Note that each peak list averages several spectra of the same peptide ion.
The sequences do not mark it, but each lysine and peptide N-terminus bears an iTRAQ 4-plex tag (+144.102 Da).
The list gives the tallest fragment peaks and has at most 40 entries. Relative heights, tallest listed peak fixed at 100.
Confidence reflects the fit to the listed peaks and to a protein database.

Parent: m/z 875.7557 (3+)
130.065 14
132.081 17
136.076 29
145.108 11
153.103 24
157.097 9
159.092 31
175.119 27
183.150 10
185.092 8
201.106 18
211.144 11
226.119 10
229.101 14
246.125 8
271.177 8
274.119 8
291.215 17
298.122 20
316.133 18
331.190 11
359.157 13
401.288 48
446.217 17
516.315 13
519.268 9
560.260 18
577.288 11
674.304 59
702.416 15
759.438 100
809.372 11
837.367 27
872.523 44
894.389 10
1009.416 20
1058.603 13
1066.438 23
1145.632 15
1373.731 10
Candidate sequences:
1. WDNNYGDGVSPMSWIGSVDILR (prob. 0.99)
PTMs: only the fixed ones
Elemental formula: C114[13C]3H173N30[15N]O36S
Intensity explained: 85%
Cleavages seen: 17 of 21
Order not shown by the fragments: V9-S10, P11-M12, S17-V18
Fragment ions:
m/z 136.076: imm Y
m/z 145.108: cleaved tag
m/z 157.097: internal-GV
m/z 159.092: imm W
m/z 175.119: y1
m/z 185.092: internal-SP
m/z 201.106: internal-PM-CO
m/z 229.101: internal-PM
m/z 246.125: internal-SW-CO
m/z 271.177: y2-NH3
m/z 274.119: internal-SW
m/z 298.122: internal-SPM-H2O
m/z 316.133: internal-SPM
m/z 331.190: b1
m/z 359.157: internal-DGVS
m/z 401.288: y3
m/z 446.217: b2
m/z 516.315: y4
m/z 560.260: b3
m/z 674.304: b4
m/z 702.416: y6
m/z 759.438: y7
m/z 809.372: a5
m/z 837.367: b5
m/z 872.523: y8
m/z 894.389: b6
m/z 1009.416: b7
m/z 1058.603: y9
m/z 1066.438: b8
m/z 1145.632: y10
m/z 1373.731: y12

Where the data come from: Biological source: Plasmodium falciparum. Frag. method: HCD.